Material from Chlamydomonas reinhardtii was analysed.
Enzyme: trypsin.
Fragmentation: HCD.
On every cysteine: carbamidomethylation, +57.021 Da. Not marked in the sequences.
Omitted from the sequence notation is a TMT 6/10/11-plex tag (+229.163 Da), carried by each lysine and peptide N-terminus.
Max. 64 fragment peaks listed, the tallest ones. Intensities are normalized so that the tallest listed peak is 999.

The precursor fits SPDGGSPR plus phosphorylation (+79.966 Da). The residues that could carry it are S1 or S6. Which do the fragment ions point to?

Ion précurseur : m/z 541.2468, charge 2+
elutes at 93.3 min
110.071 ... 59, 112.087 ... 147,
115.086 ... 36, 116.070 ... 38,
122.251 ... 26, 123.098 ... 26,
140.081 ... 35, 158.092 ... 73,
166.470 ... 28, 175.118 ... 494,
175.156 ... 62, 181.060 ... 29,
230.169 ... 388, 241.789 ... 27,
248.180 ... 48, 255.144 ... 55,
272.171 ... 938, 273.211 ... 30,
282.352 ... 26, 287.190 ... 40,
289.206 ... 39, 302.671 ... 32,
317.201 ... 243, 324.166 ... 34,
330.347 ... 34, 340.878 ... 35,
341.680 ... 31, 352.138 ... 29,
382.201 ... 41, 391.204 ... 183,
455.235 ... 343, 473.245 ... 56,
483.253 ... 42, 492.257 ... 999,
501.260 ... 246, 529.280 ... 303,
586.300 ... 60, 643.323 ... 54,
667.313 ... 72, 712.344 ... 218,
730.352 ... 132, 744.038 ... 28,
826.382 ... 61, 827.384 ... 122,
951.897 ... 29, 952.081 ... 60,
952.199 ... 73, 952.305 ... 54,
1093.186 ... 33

The site is S6, that is, SPDGGS(ph)PR. It is S6, and not S1, that fits b1 at 317.201, b3 at 529.280 and b4 at 586.300.

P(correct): 0.99
Peak annotations:
y1 175.118
y2 272.171
b1 317.201
b3 529.280
b4 586.300
b5 643.323
y1-NH3 158.092
y2-NH3 255.144
y5-H3PO4 455.235
y7-H3PO4 667.313
b6-H3PO4 712.344
a1 289.206
p-H3PO4(2+) 492.257
imm. R-NH3 112.087
whole tag 230.169